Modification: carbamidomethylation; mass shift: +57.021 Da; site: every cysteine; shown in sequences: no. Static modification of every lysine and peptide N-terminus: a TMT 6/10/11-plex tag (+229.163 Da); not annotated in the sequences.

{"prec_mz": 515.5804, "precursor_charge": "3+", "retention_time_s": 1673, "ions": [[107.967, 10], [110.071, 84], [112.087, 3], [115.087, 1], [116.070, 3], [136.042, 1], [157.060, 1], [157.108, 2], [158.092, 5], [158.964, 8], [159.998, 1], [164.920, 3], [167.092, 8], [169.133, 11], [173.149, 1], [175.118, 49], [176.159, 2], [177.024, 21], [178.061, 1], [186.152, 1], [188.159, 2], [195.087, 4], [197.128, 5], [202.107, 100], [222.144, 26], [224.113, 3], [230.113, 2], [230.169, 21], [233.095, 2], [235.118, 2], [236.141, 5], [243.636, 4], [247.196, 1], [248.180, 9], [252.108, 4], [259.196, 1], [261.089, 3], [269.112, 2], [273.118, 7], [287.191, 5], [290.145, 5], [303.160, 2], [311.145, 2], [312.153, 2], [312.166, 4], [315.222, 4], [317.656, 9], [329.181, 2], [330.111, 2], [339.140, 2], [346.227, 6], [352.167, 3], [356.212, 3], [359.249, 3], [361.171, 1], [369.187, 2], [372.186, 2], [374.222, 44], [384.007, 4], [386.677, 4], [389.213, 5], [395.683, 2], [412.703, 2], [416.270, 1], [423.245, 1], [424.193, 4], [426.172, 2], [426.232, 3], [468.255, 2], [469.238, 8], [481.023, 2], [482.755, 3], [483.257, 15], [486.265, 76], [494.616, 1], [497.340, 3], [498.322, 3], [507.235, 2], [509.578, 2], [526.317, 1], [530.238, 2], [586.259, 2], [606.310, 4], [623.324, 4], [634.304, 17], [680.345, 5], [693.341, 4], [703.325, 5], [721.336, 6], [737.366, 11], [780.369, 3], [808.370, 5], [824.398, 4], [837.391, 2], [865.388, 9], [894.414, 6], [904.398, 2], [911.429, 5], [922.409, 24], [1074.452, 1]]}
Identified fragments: 175.12 y1+; 290.15 y2+; 389.21 y3+; 486.27 y4+; 243.64 y4++; 623.32 y5+; 312.17 y5++; 680.35 y6+; 737.37 y7+; 369.19 y7++; 824.40 y8+; 412.70 y8++; 911.43 y9+; 1074.45 y10+; 586.26 y11++; 287.19 b1+; 374.22 b2+; 634.30 b4+; 721.34 b5+; 808.37 b6+; 865.39 b7+; 922.41 b8+; 530.24 b9++; 157.11 y1-H2O+; 158.09 y1-NH3+; 273.12 y2-NH3+; 372.19 y3-NH3+; 468.26 y4-H2O+; 469.24 y4-NH3+; 303.16 y5-H2O++; 356.21 b2-H2O+; 703.33 b5-H2O+; 904.40 b8-H2O+; 259.20 a1+; 346.23 a2+; 606.31 a4+; 693.34 a5+; 780.37 a6+; 837.39 a7+; 894.41 a8+; 509.58 precursor-H2O+++; 167.09 internal GH-CO; 169.13 internal PV-CO; 195.09 internal GH; 197.13 internal PV; 233.10 internal PM[Dioxidation]-CO; 235.12 internal HP; 252.11 internal GGH; 261.09 internal PM[Dioxidation]; 312.15 internal PVD; 339.14 internal SGGH; 110.07 imm(H); 112.09 imm(R-NH3); 230.17 intact tag
Call: GSPM[Dioxidation]SSGGHPVDR (90%)
Modified residues: dioxidation on M4; Molecular formula: C59[13C]4H102N19[15N]O23S; Calculated mass: 1543.7252 Da; Error: -3.8 ppm; Share of listed intensity explained: 64%; Backbone bonds with an ion: 12 of 12

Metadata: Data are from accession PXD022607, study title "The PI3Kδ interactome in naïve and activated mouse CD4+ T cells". Source species: Mus musculus. Experimental condition: material: CD4+ T cell blasts; extract: streptavidin affinity purification; mixed: p110δ-AviTag vs control pull-down, unstimulated vs TCR-stimulated. The protein sample was treated with trypsin for digestion. Spectra from Q Exactive Plus, fragmentation method HCD.